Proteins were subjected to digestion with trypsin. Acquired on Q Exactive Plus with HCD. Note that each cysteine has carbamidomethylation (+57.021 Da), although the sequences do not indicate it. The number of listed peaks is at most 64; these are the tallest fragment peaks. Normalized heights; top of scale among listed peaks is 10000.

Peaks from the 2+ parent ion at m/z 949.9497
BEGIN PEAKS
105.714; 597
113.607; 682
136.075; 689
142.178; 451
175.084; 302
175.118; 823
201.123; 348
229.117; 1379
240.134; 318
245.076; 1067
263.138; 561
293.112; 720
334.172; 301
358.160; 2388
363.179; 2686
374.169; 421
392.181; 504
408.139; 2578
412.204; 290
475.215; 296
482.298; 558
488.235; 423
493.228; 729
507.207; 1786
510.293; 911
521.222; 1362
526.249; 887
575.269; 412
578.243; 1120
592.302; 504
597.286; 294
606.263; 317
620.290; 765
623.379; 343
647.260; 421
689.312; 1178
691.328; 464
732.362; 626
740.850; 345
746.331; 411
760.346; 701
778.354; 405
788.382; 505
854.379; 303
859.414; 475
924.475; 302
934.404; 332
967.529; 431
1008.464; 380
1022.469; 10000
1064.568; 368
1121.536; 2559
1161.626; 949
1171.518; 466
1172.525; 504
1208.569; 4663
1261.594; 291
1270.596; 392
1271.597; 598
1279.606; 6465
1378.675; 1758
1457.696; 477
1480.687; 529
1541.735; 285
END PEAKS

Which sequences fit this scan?
- IDEYVASVAPTFQDGMR	firm

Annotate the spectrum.
y1 175.118
y3 363.179
y5 606.263
y7 854.379
y9 1022.469
y10 1121.536
y11 1208.569
y12 1279.606
y13 1378.675
y14 1541.735
b2 229.117
b3 358.160
b4 521.222
b5 620.290
b6 691.328
b7 778.354
y8-17 934.404
y12-18 1261.594
b7-18 760.346
b8-18 859.414
a2 201.123
a4 493.228
internal DE 245.076
internal YV 263.138
internal EY 293.112
internal EYV-18 374.169
internal EYV 392.181
internal DEY 408.139
internal DEYV 507.207
immonium Y 136.075

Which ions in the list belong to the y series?
y1, y3, y5, y7, y9, y10, y11, y12, y13 and y14.

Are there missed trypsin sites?
None were missed.

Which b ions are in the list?
b2, b3, b4, b5, b6 and b7.

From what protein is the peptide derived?
Uncharacterized protein (Mp_3g21250, A0AAF6B364), residues 418 to 434 (shared; other genes: 1).